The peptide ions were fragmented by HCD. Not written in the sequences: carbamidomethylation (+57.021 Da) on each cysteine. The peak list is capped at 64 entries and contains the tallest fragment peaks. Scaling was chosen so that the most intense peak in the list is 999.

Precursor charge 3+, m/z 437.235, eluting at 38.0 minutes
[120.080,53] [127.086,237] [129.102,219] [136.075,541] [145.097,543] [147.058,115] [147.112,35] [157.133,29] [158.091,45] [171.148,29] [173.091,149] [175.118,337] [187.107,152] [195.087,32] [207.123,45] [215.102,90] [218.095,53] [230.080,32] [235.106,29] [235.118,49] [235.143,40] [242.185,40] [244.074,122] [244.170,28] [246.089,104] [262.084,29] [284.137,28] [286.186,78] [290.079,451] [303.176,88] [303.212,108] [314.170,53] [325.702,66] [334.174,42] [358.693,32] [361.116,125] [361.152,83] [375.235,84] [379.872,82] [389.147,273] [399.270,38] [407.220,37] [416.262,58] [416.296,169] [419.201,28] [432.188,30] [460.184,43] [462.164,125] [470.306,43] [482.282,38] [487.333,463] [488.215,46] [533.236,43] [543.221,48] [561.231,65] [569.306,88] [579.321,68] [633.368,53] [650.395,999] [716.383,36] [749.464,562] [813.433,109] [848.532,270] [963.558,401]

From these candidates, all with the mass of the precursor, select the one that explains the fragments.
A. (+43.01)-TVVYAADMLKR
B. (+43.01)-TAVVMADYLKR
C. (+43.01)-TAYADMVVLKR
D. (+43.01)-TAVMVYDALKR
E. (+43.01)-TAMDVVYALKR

(E)
b and y ions matched to peaks: 3 for A, 3 for B, 3 for C, 5 for D and 14 for E.

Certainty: near certain
Annotation:
- 136.08: immonium Y
- 158.09: y1-NH3
- 175.12: y1
- 187.11: internal DV-CO
- 215.10: internal DV
- 235.11: internal YA
- 242.19: internal LK
- 244.17: y4^2
- 286.19: y2-NH3
- 303.21: y2
- 314.17: internal DVV
- 325.70: y5^2
- 334.17: internal VYA
- 375.24: y6^2
- 399.27: y3-NH3
- 416.30: y3
- 462.16: b4
- 470.31: y4-NH3
- 482.28: y8^2
- 487.33: y4
- 533.24: a5
- 543.22: b5-H2O
- 561.23: b5
- 633.37: y5-NH3
- 650.40: y5
- 749.46: y6
- 848.53: y7
- 963.56: y8